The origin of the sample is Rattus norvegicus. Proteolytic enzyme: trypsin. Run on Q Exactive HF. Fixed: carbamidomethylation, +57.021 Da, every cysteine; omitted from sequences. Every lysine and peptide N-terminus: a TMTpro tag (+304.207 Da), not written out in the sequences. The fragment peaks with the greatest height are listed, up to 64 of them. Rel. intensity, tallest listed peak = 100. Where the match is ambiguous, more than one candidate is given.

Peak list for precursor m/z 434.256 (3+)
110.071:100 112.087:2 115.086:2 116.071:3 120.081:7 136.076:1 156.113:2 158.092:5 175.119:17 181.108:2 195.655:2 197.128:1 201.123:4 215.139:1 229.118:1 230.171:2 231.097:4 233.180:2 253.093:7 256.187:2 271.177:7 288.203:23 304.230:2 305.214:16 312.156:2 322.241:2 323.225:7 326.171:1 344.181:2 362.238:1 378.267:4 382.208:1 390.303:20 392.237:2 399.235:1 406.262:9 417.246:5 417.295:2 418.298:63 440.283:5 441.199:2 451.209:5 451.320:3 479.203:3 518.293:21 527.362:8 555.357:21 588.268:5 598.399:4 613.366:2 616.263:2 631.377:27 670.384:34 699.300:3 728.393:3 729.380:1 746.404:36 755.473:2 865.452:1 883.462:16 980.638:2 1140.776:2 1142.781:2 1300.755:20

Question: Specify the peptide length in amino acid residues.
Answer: It contains 8 residues.

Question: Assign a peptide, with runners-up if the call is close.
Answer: IHDLTELR - 99%

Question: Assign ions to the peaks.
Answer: 175.119 = y1, 288.203 = y2, 417.246 = y3, 518.293 = y4, 631.377 = y5, 746.404 = y6, 883.462 = y7, 418.298 = b1, 555.357 = b2, 670.384 = b3, 392.237 = b4^2, 158.092 = y1-NH3, 271.177 = y2-NH3, 399.235 = y3-H2O, 613.366 = y5-H2O, 728.393 = y6-H2O, 729.380 = y6-NH3, 865.452 = y7-H2O, 390.303 = a1, 527.362 = a2, 1300.755 = precursor, 197.128 = internal LT-H2O, 201.123 = internal DL-CO, 215.139 = internal LT, 229.118 = internal DL, 231.097 = internal TE, 253.093 = internal HD, 326.171 = internal LTE-H2O, 344.181 = internal LTE, 110.071 = imm(H), 112.087 = imm(R-NH3), 305.214 = intact tag

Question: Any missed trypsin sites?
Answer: No.

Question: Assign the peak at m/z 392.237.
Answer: m/z 392.237: b4^2, the first 4 residues (IHDL), charge 2+.

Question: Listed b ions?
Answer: b1, b2, b3 and b4.

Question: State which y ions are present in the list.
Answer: y1, y2, y3, y4, y5, y6 and y7.